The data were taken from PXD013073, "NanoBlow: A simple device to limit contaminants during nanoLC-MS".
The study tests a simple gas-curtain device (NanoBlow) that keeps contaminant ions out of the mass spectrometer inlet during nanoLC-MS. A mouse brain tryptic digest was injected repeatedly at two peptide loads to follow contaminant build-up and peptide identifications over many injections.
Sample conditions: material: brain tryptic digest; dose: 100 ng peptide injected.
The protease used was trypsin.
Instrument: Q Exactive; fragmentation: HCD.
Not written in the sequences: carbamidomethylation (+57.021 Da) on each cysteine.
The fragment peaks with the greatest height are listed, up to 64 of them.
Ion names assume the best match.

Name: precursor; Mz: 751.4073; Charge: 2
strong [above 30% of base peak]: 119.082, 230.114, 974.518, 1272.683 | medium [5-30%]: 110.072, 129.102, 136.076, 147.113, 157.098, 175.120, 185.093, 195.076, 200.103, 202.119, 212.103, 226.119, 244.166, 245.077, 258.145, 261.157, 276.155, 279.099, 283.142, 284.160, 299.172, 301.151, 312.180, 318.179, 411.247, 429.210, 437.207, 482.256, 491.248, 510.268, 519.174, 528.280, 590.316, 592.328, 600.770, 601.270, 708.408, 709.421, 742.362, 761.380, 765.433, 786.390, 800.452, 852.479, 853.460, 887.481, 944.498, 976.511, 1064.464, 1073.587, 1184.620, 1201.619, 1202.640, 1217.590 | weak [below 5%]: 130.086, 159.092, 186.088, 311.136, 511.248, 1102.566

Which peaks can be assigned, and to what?
147.11 y1
261.16 y2
491.25 y4
590.32 y5
800.45 y7
887.48 y8
974.52 y9
1073.59 y10
1272.68 y12
230.11 b2
301.15 b3
429.21 b4
528.28 b5
129.10 y1-18
130.09 y1-17
1184.62 y11-17
212.10 b2-18
283.14 b3-18
510.27 b5-18
511.25 b5-17
202.12 a2
157.10 internal-SP-28
185.09 internal-SP
200.10 internal-QA
299.17 internal-AQV

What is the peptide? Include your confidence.
TQAQVSSPIVTENK
ID confidence: very strong

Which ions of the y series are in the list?
y1, y2, y4, y5, y7, y8, y9, y10 and y12.

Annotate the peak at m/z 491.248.
Identity of m/z 491.248: y4 - the last 4 residues (TENK), charge 1+.

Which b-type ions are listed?
b2, b3, b4 and b5.

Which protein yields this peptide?
Rho GTPase-activating protein 32 (Arhgap32, Q811P8), residues 607 to 620.